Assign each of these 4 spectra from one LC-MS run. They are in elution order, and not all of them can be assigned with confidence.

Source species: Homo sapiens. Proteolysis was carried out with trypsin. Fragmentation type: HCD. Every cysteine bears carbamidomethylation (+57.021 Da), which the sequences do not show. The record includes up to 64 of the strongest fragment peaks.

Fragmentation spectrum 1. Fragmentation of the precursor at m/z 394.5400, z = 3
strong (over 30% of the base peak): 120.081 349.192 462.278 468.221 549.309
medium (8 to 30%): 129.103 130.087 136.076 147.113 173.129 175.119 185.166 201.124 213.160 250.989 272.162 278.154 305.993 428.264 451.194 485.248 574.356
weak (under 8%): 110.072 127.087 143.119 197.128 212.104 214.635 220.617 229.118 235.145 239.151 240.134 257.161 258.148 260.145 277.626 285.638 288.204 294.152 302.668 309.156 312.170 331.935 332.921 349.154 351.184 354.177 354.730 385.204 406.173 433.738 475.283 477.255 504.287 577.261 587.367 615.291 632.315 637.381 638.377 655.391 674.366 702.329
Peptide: KQNNFSLAMK as its M+1 isotope
Confidence: moderate
Runners-up: KQNN[+0.9840]FSLAMK, very low
What each peak is for the first candidate: 120.081 immonium F | 549.309 y5 | 468.221 b4-17 | 349.192 y3 | 462.278 y4 | 147.113 y1 | 201.124 int SL | 278.154 y2 | 129.103 y1-18 | 485.248 b4 | 272.162 int SLA | 130.087 y1-17 | 173.129 int SL-28 | 615.291 b5-17 | 349.154 int NFS | 240.134 b2-17 | 239.151 b2-18 | 257.161 b2 | 632.315 b5 | 702.329 b6-17 | 260.145 y2-18 | 354.177 b3-17

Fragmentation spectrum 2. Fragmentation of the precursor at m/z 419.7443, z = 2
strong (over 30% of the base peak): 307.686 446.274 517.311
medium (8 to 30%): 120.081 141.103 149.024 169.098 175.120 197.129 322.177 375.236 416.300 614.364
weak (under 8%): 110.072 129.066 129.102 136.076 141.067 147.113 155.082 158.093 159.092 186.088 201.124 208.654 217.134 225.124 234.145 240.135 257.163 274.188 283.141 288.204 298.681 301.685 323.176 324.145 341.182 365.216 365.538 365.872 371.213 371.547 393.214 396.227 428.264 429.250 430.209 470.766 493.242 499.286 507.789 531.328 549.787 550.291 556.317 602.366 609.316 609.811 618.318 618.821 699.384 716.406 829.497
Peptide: [-17.0265]-QLPAATVR
Confidence: very high
Modified residues: cyclisation to pyroglutamate on the N-terminus
Calculated mass: 837.4709 Da
What each peak is: 307.686 y6(2+) | 517.311 y5 | 446.274 y4 | 614.364 y6 | 375.236 y3 | 141.103 int PA-28 | 197.129 a2 | 169.098 int PA | 322.177 b3 | 175.120 y1 | 274.188 y2 | 240.135 int PAA | 298.681 y6-18(2+) | 393.214 b4 | 225.124 b2 | 428.264 y4-18 | 257.163 y2-17 | 341.182 int PAAT | 158.093 y1-17 | 429.250 y4-17 | 201.124 int TV

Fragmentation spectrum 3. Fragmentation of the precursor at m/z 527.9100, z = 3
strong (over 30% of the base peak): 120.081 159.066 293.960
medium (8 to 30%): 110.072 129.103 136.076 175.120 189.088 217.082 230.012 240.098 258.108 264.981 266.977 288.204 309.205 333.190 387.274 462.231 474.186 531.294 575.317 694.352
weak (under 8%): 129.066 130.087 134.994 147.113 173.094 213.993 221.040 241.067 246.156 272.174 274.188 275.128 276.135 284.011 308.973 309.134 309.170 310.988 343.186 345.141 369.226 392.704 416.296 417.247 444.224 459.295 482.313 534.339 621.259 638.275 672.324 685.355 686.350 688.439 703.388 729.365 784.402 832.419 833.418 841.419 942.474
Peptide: SEQEFQEQLESAR as its M+1 isotope
Confidence: moderate
Runners-up: SEQEFQ[+0.9840]EQLESAR, very low
What each peak is for the first candidate: 120.081 immonium F | 462.231 y4 | 575.317 y5 | 333.190 y3 | 175.120 y1 | 217.082 b2 | 189.088 a2 | 474.186 b4 | 942.474 y8-18 | 833.418 y7+i | 686.350 y6-17 | 621.259 b5 | 345.141 b3 | 832.419 y7 | 343.186 y6-18(2+) | 444.224 y4-18 | 246.156 y2 | 685.355 y6-18

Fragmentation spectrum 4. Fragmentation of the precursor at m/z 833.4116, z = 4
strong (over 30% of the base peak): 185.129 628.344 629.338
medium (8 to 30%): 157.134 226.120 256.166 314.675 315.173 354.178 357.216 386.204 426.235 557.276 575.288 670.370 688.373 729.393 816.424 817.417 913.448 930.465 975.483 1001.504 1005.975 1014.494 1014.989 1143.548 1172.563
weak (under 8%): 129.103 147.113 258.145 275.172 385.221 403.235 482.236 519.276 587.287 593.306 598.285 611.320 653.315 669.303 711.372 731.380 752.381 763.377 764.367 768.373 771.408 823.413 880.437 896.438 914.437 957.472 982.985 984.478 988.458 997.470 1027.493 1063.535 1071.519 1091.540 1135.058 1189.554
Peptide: ALATSMLTGEAGSLPSTHM[+15.9949]VVAGMANSTPQQQK
Confidence: moderate
Runners-up: ALATSMLTGEAGSLPSTHMVVAGM[+15.9949]ANSTPQQQK, very low
What each peak is for the first candidate: 628.344 y5 | 185.129 b2 | 816.424 y7 | 729.393 y6 | 1014.989 y19(2+)+i | 930.465 y8 | 314.675 y5(2+) | 157.134 a2 | 817.417 precursor-64(4+) | 1014.494 y19(2+) | 1001.504 y9 | 256.166 b3 | 557.276 b6-18 | 575.288 b6 | 1172.563 b13-18 | 357.216 b4 | 386.204 y3-17 | 426.235 b5-18 | 1005.975 y19-17(2+) | 688.373 b7 | 913.448 y8-17 | 226.120 int PQ | 354.178 int PQQ | 975.483 b10 | 275.172 y2 | 147.113 y1 | 611.320 y5-17 | 984.478 y9-17 | 258.145 y2-17 | 403.235 y3 | 669.303 int PSTHM[+15.9949]V | 482.236 int PQQQ | 771.408 b8-18 | 957.472 b10-18 | 129.103 y1-18 | 385.221 y3-18